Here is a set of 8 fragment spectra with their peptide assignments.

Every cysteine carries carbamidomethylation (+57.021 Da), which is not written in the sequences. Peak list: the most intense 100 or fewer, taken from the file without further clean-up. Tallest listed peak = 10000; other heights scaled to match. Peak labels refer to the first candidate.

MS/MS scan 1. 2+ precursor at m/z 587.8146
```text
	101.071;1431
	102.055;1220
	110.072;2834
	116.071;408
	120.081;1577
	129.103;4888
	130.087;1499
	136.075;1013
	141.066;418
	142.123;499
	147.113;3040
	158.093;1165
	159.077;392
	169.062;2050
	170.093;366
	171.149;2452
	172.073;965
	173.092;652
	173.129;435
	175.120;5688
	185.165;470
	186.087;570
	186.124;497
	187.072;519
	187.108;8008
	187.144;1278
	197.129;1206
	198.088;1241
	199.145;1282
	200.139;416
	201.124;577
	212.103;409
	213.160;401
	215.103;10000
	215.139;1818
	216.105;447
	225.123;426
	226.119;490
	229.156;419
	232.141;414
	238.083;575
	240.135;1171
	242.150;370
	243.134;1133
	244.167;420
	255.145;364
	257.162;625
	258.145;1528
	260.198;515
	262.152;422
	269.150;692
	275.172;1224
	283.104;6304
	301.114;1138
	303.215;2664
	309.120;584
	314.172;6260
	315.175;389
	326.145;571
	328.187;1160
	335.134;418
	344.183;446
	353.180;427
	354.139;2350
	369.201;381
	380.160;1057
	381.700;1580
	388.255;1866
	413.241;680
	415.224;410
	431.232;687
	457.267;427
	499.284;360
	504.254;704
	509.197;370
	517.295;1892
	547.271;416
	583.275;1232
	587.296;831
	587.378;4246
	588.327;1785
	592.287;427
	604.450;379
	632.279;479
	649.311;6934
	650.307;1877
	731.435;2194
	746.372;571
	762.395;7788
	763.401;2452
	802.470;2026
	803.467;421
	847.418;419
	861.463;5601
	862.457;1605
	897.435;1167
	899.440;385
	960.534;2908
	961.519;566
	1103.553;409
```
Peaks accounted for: y1 +R at 175.12 | y2 +K at 303.22 | y4 +CE at 592.29 | y5 +G at 649.31 | y6 +L at 762.40 | y6++ at 381.70 | y7 +V at 861.46 | y7++ at 431.23 | y8 +V at 960.53 | b2 +DV at 215.10 | b3 +V at 314.17 | b4 +V at 413.24 | y1-NH3 at 158.09 | y5-NH3 at 632.28 | a2 at 187.11 | int VV-CO at 171.15 | int VL-CO at 185.17 | int VV at 199.15 | int VL at 213.16 | int EK-H2O at 240.14 | int EK at 258.15 | imm(E) at 102.06 | b2 iso1 at 216.11 | b3 iso1 at 315.18 | y6 iso1 at 763.40
Assignment: DVVVLGCEKR
Confidence: 99%
Mods: only the fixed ones; Precursor error: -2.5 ppm; Protein: Proteasome subunit alpha type (pca-4, U9W2Y4)

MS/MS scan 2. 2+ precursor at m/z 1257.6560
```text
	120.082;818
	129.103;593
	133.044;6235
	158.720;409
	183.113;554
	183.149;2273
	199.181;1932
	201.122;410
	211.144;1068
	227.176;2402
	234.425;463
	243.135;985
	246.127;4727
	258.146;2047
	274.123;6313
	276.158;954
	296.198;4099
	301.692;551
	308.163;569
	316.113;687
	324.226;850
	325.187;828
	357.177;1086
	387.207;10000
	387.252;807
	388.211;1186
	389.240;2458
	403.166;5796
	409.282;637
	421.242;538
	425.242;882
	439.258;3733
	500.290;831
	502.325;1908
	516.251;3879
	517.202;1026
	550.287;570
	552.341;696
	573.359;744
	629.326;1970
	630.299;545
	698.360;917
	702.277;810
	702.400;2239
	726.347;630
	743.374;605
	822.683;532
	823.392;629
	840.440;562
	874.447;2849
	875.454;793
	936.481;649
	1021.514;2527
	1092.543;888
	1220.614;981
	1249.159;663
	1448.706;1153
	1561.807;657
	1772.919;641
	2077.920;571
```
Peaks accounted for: y2 +EK at 276.16 | y3 +L at 389.24 | y4 +L at 502.33 | y5 +A at 573.36 | y6 +E at 702.40 | y8 +GD at 874.45 | y9 +F at 1021.51 | y10 +A at 1092.54 | y11 +Q at 1220.61 | y13 +DI at 1448.71 | y14 +L at 1561.81 | b2 +LL at 227.18 | b3 +C at 387.21 | b4 +L at 500.29 | b5 +E at 629.33 | b6 +N at 743.37 | b7 +P at 840.44 | y1-H2O at 129.10 | y2-H2O at 258.15 | b6-NH3 at 726.35 | b7-NH3 at 823.39 | b8-NH3 at 936.48 | a2 at 199.18 | prec-NH3++ at 1249.16 | int PL-CO at 183.15 | int PL at 211.14 | int LE at 243.14 | int LC-CO at 246.13 | int LC at 274.12 | int DEA at 316.11 | int PLL at 324.23 | int NPL at 325.19 | int LEN at 357.18 | int CLE at 403.17 | int LCLE at 516.25 | int PLLDI at 552.34 | imm(F) at 120.08 | imm(C(cam)) at 133.04 | b3 iso1 at 388.21 | y8 iso1 at 875.45
Assignment: LLCLENPLLDIQAFGDEALLEK
Confidence: 99%
Mods: only the fixed ones; Precursor error: -4.5 ppm; Protein: adenosine kinase (NCU00414, Q7RYP8)

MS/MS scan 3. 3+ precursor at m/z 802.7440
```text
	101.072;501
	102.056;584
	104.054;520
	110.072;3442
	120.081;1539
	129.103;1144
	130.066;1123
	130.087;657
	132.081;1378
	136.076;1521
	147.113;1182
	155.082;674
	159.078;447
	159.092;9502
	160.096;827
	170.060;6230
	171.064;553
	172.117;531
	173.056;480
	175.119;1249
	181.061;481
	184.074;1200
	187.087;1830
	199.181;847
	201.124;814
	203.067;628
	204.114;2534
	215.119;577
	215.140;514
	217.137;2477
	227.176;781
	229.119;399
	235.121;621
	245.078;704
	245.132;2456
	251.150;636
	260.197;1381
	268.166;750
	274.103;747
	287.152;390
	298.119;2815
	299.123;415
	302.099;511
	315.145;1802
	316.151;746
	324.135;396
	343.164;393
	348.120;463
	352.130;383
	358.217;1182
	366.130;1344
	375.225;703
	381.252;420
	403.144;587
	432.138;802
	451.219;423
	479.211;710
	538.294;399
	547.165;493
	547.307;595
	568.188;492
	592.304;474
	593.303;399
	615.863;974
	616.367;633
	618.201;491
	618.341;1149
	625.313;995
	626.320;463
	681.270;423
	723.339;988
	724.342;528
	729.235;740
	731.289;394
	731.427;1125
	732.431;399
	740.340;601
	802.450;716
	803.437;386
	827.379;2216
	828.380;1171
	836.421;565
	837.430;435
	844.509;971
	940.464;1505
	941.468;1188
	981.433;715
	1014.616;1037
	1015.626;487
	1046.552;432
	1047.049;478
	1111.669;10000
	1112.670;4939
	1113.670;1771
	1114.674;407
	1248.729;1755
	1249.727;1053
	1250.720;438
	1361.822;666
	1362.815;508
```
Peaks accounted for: y1 +R at 175.12 | y5 at 547.31 | y6 +A at 618.34 | y7 +I at 731.43 | y8 +I at 844.51 | y10 +GI at 1014.62 | y11 +P at 1111.67 | y12 +H at 1248.73 | y13 +L at 1361.82 | y20++ at 1046.55 | b2 +WQ at 315.15 | b2-NH3 at 298.12 | a2 at 287.15 | int PGI at 268.17 | int ADS at 274.10 | int NDI at 343.16 | int PGII at 381.25 | int DSDN at 432.14 | imm(Q) at 101.07 | imm(M) at 104.05 | imm(H) at 110.07 | imm(W) at 159.09 | imm(W) iso1 at 160.10 | b2-NH3 iso1 at 299.12 | b2 iso1 at 316.15 | y7 iso1 at 732.43 | y10 iso1 at 1015.63 | y20++ iso1 at 1047.05 | y11 iso1 at 1112.67 | y11 iso2 at 1113.67 | y11 iso3 at 1114.67 | y12 iso1 at 1249.73 | y12 iso2 at 1250.72 | y13 iso1 at 1362.82
Assignment: WQADSDNDILHPGIIIAAMGLR
Confidence: 99%
Mods: none; Precursor error: -2.5 ppm; Protein: FACT complex subunit ctc-2 (ctc-2, Q8X0X6)

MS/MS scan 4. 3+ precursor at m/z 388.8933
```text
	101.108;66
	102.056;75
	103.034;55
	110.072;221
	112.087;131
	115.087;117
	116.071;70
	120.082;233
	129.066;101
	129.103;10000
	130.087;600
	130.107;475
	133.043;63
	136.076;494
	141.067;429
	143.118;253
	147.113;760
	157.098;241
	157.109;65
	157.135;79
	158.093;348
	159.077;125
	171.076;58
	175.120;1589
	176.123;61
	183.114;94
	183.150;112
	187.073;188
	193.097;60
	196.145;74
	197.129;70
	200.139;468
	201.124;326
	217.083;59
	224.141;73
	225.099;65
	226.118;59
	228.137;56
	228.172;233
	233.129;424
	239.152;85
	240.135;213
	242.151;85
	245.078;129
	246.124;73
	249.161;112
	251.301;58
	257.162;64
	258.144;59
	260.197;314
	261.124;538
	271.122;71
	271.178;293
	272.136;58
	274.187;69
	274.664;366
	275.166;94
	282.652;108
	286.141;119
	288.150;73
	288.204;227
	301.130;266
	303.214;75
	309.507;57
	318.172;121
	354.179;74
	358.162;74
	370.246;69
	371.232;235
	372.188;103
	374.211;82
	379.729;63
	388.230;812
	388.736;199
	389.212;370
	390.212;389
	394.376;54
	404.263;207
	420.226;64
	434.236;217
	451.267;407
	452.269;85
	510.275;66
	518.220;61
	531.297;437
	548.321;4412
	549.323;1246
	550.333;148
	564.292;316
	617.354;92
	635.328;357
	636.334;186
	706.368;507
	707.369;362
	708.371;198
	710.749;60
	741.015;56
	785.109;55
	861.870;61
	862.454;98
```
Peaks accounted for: y1 +K at 147.11 | y2 +L at 260.20 | y5 +DEI at 617.35 | b2 +KQ at 257.16 | b3 +Y at 420.23 | b4 +K at 548.32 | b4++ at 274.66 | y1-H2O at 129.10 | y1-NH3 at 130.09 | y8-NH3++ at 510.28 | b2-H2O at 239.15 | b2-NH3 at 240.14 | b4-NH3 at 531.30 | a1 at 101.11 | int DEI at 358.16 | imm(E) at 102.06 | imm(Y) at 136.08 | y1-H2O iso1 at 130.11 | b4++ iso1 at 275.17 | b4 iso1 at 549.32
Assignment: KQYKDEILK
Confidence: 85%
Mods: none; Precursor error: +2.6 ppm; Protein: dihydrolipoyllysine-residue succinyltransferase (NCU02438, Q7S3Y3)

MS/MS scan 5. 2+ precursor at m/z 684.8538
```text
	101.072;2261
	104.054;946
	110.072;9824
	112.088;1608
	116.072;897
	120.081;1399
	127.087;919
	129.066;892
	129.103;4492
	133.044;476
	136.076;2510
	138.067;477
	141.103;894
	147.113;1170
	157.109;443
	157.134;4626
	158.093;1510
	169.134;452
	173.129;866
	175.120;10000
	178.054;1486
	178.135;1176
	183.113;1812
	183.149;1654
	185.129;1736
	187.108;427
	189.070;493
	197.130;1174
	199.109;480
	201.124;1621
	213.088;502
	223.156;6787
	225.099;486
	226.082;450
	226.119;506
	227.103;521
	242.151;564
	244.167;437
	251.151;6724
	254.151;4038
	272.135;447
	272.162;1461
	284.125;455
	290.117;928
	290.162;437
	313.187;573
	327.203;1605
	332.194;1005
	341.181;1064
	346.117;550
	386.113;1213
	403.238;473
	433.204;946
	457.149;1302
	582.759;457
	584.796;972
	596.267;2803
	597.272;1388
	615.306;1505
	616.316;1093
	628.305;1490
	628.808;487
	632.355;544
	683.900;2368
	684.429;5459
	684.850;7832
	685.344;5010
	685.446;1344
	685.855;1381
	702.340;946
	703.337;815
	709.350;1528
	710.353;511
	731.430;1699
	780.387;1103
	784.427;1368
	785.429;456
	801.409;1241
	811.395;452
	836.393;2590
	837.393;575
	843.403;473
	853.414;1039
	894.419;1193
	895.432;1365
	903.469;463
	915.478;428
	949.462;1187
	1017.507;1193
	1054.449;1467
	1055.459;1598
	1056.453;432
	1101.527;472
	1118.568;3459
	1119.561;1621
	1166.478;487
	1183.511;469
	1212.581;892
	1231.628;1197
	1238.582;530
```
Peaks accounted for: y1 +R at 175.12 | y5 at 632.36 | y6 +V at 731.43 | y8 +GD at 903.47 | y9 +N at 1017.51 | y10 +T at 1118.57 | y11 +L at 1231.63 | b2 +HL at 251.15 | y1-H2O at 157.11 | y1-NH3 at 158.09 | y2-NH3 at 272.14 | y10-NH3 at 1101.53 | a2 at 223.16 | imm(M) at 104.05 | imm(H) at 110.07 | imm(R-NH3) at 112.09
Assignment: HLTNGDVVLMNR
Confidence: 99%
Mods: none; Precursor error: -3.6 ppm; Protein: DNA-directed RNA polymerase subunit (NCU01638, F5HFM2)

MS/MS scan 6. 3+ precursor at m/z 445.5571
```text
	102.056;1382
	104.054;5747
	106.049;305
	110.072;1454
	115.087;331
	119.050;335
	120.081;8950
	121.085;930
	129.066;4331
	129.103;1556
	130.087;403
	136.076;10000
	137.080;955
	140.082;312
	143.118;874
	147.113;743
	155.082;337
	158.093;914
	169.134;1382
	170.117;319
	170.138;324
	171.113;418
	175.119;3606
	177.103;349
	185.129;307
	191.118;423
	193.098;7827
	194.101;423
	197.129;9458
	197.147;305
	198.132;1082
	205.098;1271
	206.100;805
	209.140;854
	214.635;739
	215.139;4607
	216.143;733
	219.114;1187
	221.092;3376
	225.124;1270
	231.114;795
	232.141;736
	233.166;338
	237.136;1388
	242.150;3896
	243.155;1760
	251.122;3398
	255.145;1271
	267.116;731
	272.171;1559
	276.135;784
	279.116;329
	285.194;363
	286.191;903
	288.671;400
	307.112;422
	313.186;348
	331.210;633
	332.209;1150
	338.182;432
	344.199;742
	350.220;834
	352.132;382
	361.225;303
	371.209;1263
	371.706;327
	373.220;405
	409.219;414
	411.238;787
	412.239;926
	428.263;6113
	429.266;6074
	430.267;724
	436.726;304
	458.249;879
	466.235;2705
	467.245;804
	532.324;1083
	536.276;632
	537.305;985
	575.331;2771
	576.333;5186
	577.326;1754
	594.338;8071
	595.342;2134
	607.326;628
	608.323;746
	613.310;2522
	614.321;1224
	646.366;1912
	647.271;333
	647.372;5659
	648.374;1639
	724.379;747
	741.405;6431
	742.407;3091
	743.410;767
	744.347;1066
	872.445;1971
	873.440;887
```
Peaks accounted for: y1 +K at 147.11 | y5 at 594.34 | y6 +F at 741.41 | y6++ at 371.21 | y7 +M at 872.45 | y7++ at 436.73 | y1-H2O at 129.10 | y1-NH3 at 130.09 | y2-NH3 at 286.19 | y6-NH3 at 724.38 | b2-H2O at 225.12 | a1 at 102.06 | a2 at 215.14 | int FGA at 276.14 | int GYM at 352.13 | imm(M) at 104.05 | imm(F) at 120.08 | imm(Y) at 136.08 | imm(F) iso1 at 121.09 | imm(Y) iso1 at 137.08 | a2 iso1 at 216.14 | y5 iso1 at 595.34 | y6 iso1 at 742.41 | y6 iso2 at 743.41
Assignment: EIGYMFGAYRK
Confidence: 99%
Mods: none; Precursor error: +0.4 ppm; Protein: NADP-specific glutamate dehydrogenase (gdh, P00369)

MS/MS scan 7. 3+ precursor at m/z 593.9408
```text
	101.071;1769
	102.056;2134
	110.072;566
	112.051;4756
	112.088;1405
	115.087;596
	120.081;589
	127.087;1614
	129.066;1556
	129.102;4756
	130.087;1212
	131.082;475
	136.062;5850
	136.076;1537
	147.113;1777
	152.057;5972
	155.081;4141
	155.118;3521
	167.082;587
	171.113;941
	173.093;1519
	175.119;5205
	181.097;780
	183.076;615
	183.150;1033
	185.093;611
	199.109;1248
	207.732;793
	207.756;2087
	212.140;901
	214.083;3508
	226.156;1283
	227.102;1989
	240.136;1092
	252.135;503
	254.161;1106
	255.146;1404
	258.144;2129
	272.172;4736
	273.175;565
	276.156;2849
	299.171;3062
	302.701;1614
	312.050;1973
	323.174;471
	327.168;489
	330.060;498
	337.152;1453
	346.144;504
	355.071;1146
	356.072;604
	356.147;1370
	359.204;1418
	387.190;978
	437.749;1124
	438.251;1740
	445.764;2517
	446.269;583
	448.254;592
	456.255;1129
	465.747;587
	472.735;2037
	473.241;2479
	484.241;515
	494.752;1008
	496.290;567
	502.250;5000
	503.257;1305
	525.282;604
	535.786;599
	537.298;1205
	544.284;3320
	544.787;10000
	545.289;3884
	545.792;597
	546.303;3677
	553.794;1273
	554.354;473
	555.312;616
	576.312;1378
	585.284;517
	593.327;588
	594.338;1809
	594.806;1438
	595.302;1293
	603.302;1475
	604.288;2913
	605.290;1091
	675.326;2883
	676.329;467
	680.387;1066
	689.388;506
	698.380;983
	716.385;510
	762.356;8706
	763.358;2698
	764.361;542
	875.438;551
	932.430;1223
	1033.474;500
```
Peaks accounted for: y1 +K at 147.11 | y2 +E at 276.16 | y4 +PE at 502.25 | y5 +T at 603.30 | y6 +L at 716.39 | y1-H2O at 129.10 | y1-NH3 at 130.09 | y2-H2O at 258.14 | y3-H2O at 387.19 | y4-H2O at 484.24 | y5-H2O at 585.28 | y6-H2O at 698.38 | b2-H2O at 183.08 | a1 at 102.06 | a2 at 173.09 | imm(Q) at 101.07 | y4 iso1 at 503.26
Assignment: EAAT[+79.9663]PKEQELTPEEK
Confidence: 90%
Mods: phosphorylation on T4; Precursor error: +1.7 ppm; Protein: PWWP domain-containing protein (crf4-3, Q7SH45)

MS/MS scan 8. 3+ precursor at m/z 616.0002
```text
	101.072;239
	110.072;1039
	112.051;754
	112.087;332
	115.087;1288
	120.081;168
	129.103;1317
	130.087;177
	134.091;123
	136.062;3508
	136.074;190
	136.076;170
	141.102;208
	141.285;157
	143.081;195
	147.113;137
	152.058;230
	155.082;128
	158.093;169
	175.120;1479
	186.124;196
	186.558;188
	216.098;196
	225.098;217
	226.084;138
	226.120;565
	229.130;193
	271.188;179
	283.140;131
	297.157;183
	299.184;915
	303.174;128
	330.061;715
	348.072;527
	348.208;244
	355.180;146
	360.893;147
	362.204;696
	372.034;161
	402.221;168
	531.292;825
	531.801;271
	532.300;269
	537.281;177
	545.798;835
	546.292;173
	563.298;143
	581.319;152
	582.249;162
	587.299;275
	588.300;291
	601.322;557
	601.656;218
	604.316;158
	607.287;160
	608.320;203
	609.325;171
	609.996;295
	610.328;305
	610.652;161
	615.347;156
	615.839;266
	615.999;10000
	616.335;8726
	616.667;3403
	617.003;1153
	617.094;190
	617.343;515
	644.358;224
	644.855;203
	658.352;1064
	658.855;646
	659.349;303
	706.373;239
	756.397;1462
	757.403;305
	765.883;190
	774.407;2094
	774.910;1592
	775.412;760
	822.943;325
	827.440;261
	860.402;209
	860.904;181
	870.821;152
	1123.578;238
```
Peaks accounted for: y1 +R at 175.12 | y5 at 531.29 | y7 +PQ at 756.40 | y8 +A at 827.44 | y11 +PAQ at 1123.58 | y15++ at 774.41 | b2 +AA at 143.08 | b3 +R at 299.18 | b7++ at 362.20 | b11++ at 545.80 | b13++ +PQ at 658.35 | y1-NH3 at 158.09 | y2-NH3 at 229.13 | y15-NH3++ at 765.88 | b7-NH3 at 706.37 | b8-NH3++ at 402.22 | b11-NH3++ at 537.28 | a2 at 115.09 | a3 at 271.19 | prec-H2O+++ at 610.00 | prec+++ at 616.00 | int PG at 155.08 | int PQ at 226.12 | int PAQ at 297.16 | imm(Q) at 101.07 | imm(R-NH3) at 112.09 | y5 iso1 at 532.30 | prec-H2O+++ iso1 at 610.33 | prec+++ iso1 at 616.34 | prec+++ iso2 at 616.67 | prec+++ iso3 at 617.00 | b13++ iso1 at 658.86 | y7 iso1 at 757.40 | y15++ iso1 at 774.91 | y15++ iso2 at 775.41
Assignment: AARPGNRPAQAPQPSTAR
Confidence: 90%
Mods: none; Precursor error: +3.8 ppm; Protein: Transcription factor RfeG (NCU01938, V5IRE0)

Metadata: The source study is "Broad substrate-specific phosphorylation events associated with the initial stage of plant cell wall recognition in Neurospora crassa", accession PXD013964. The origin of the sample is Neurospora crassa. Proteolytic enzyme: trypsin. Data were collected on Q Exactive.